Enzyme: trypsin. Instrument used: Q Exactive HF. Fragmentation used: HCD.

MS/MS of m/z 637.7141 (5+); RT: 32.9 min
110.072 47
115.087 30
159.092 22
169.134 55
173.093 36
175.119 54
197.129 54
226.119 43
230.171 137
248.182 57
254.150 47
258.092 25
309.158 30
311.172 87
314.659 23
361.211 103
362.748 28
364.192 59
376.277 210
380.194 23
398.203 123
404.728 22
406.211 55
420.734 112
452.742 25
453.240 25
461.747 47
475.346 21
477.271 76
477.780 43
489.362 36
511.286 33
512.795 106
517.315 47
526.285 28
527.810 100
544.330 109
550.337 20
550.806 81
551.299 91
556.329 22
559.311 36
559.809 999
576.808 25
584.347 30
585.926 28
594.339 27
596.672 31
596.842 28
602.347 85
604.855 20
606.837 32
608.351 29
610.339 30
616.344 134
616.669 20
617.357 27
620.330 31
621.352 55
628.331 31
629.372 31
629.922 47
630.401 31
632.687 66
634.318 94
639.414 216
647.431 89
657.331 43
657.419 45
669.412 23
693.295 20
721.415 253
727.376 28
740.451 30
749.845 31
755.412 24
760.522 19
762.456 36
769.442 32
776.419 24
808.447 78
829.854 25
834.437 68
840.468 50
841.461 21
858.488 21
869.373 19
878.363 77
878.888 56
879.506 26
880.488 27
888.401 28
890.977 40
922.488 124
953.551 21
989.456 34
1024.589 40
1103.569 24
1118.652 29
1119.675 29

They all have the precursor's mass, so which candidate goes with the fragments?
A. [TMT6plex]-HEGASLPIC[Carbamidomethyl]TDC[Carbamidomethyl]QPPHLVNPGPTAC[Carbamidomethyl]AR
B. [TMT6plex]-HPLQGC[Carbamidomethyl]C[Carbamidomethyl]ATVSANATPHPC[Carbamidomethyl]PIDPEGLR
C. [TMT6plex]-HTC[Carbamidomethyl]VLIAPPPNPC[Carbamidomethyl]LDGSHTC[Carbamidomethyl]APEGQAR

Pick C, [TMT6plex]-HTC[Carbamidomethyl]VLIAPPPNPC[Carbamidomethyl]LDGSHTC[Carbamidomethyl]APEGQAR. b and y ions matched: 1 for A, 4 for B and 18 for C.

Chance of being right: 99%
Peak labels:
110.072 imm(H)
175.119 y1
230.171 tag ion
314.659 b3(2+)
364.192 b4(2+)
420.734 b5(2+)
477.271 b6(2+)
512.795 b7(2+)
585.926 y16(3+)
634.318 p-NH3(5+)
657.331 y6
693.295 y13(2+)
727.376 b4
749.845 y14(2+)
755.412 b12-NH3(2+)
829.854 y15(2+)
840.468 b5
869.373 y16-H2O(2+)
878.363 y16(2+)
888.401 y8
953.551 b6
989.456 y9
1024.589 b7